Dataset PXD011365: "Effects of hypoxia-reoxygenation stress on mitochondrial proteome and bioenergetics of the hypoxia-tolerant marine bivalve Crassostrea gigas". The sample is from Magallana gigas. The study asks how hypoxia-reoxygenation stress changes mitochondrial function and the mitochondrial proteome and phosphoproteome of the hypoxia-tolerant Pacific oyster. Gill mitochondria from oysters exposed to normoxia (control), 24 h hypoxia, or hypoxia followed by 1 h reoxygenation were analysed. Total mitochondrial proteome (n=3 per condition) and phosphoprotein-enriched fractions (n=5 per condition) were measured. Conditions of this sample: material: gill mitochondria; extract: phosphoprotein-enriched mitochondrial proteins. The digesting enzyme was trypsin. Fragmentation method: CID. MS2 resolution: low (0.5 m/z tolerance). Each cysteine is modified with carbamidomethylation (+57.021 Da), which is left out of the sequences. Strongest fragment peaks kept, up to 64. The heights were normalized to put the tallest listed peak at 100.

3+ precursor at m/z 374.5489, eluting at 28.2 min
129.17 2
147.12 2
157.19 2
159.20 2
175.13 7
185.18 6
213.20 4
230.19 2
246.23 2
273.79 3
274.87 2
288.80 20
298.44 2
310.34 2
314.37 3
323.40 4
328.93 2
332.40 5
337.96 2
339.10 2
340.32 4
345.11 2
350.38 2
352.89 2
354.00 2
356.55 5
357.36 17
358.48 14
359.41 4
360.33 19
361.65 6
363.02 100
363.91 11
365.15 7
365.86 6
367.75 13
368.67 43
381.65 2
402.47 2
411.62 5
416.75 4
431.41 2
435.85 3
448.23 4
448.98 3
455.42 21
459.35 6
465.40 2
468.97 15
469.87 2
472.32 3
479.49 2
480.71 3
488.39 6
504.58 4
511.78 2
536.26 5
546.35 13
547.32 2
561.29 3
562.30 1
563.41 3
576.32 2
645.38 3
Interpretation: KTAFQSVVNK, probability 99%
PTMs: none
Chemical formula: C50H84N14O15
Precursor error: +0.7 ppm
Matched intensity: 26%
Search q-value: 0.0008
Measured neutral mass: 1120.625 Da
Order taken from the database: K1-F4, V8-K10
Ion assignments:
mz,ion
360.33,y3
459.35,y4
546.35,y5
273.79,y5(2+)
448.23,b4
288.80,b5(2+)
332.40,b6(2+)
213.20,b2-17
368.67,parent-18(3+)
547.32,y5 isotope